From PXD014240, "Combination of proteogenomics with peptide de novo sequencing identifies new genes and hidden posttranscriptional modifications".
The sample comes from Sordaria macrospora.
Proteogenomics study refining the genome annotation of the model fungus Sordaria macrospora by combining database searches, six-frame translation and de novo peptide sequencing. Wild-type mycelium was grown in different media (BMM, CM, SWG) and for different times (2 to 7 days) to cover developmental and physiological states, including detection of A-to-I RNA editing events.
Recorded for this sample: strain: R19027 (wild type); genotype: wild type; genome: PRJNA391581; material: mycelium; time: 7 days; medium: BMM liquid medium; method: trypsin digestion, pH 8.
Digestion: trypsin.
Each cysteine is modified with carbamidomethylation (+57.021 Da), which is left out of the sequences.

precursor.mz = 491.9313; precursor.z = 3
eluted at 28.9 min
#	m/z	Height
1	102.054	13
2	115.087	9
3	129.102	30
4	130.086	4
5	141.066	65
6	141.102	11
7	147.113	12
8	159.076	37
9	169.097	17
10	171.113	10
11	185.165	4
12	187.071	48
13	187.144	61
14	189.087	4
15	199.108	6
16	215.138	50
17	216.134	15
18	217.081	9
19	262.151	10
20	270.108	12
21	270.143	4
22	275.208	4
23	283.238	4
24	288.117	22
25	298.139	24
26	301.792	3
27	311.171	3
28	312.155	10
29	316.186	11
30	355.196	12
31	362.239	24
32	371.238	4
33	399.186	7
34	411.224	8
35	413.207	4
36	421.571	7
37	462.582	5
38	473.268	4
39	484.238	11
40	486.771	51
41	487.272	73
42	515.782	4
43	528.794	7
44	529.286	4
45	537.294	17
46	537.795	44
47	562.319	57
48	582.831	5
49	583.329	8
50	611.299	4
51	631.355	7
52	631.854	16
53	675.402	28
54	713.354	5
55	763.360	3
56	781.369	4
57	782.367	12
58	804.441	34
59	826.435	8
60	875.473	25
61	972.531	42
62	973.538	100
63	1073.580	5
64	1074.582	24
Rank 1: ADTLTPAELAESKK
Confidence in the match: 99%
Molecular formula: C63H108N16O24
Calculated monoisotopic mass: 1472.7722 Da
Precursor error: -0.1 ppm
Matched intensity: 46%
Bonds covered: 11 of 13
From protein: Septin-type G domain-containing protein (SMACR_06002, A0A8S8ZEW2)
Position in protein: 170-183
Taxon: Sordaria macrospora
Neutral mass: 1472.772 Da
Stretches of unproven order: A1-D2, A10-E11
Fragment annotation: 147.11 -> y1 | 275.21 -> y2 | 362.24 -> y3 | 562.32 -> y5 | 675.40 -> y6 | 804.44 -> y7 | 875.47 -> y8 | 972.53 -> y9 | 486.77 -> y9 2+ | 1073.58 -> y10 | 537.29 -> y10 2+ | 187.07 -> b2 | 288.12 -> b3 | 129.10 -> y1-H2O | 130.09 -> y1-NH3 | 473.27 -> y4-H2O | 270.11 -> b3-H2O | 484.24 -> b5-H2O | 781.37 -> b8-H2O | 159.08 -> a2 | 270.14 -> TPA internal | 298.14 -> PAE internal | 316.19 -> TLT internal | 399.19 -> TPAE internal | 411.22 -> PAEL internal | 611.30 -> PAELAE internal | 102.05 -> E immonium